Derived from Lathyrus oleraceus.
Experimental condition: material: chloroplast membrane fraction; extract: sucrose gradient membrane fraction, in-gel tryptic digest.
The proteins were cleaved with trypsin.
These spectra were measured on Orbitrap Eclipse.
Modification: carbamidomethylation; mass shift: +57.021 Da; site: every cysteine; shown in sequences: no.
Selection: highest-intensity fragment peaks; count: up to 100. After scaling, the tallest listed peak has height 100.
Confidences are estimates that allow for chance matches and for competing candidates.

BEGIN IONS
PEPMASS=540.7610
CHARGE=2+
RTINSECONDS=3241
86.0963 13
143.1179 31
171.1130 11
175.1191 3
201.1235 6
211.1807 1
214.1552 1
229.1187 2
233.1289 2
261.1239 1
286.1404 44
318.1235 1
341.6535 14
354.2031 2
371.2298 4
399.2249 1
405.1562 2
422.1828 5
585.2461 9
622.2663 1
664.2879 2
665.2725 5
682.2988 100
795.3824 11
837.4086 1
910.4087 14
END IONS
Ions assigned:
86.0963  imm(L/I)
143.1179  a2
171.1130  b2
175.1191  y1
201.1235  LD-28 internal
229.1187  LD internal
233.1289  PY-28 internal
261.1239  PY internal
286.1404  b3
318.1235  y2-17
341.6535  y5(2+)
371.2298  a4
399.2249  b4
405.1562  y3-17
422.1828  y3
585.2461  y4
664.2879  y5-18
665.2725  y5-17
682.2988  y5
795.3824  y6
910.4087  y7
Candidates:
1) GLDLPYSCR (80%)
2) GIDLPYSCR (20%)
Leucine and isoleucine cannot be told apart here.